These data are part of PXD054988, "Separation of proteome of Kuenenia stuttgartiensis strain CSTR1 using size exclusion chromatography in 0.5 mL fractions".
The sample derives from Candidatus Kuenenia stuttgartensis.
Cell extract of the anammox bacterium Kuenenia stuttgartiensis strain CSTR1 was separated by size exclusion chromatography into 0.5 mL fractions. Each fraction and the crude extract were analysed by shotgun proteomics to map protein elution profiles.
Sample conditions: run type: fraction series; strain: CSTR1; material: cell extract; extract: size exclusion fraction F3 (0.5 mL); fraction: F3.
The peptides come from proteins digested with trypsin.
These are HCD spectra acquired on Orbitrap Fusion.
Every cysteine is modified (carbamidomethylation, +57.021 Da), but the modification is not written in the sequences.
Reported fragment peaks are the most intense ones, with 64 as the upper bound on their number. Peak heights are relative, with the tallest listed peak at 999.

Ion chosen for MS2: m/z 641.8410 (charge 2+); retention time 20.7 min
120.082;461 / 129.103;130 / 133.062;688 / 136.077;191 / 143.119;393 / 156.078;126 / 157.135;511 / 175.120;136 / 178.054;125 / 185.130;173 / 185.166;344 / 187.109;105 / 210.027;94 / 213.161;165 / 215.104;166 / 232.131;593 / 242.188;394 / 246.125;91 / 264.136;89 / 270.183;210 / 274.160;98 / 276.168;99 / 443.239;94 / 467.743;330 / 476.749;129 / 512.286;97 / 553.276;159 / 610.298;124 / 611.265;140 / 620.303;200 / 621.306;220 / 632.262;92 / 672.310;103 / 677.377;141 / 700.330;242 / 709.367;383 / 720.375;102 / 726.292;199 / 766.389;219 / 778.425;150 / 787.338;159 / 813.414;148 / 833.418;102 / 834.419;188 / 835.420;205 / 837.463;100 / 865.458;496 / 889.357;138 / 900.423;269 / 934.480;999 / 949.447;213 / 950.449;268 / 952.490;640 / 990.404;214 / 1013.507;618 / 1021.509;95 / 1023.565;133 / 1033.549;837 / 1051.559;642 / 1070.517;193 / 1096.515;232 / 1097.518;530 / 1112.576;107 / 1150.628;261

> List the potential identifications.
{"TSGGLHGVGVSVVN": "99%"}

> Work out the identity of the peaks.
b(11)-H2O (934.480) | b(12)-H2O (1033.549) | y(1) (133.062) | b(12) (1051.559) | b(11) (952.490) | y(2) (232.131) | b(10) (865.458) | b(8) (709.367) | b(11)-H2O 2+ (467.743) | b(13) (1150.628) | b(9) (766.389) | y(2)-NH3 (215.104) | b(6) (553.276) | a(12) (1023.565) | b(11) 2+ (476.749) | b(7) (610.298) | internal VS (187.109) | a(10) (837.463)

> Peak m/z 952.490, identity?
The annotation at m/z 952.490 is b(11), which stands for the first 11 residues (TSGGLHGVGVS), charge 1+.

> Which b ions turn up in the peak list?
b6, b7, b8, b9, b10, b11, b12 and b13.

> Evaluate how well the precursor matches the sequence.
That is an error of -0.2 ppm, since the calculated m/z is 641.8411.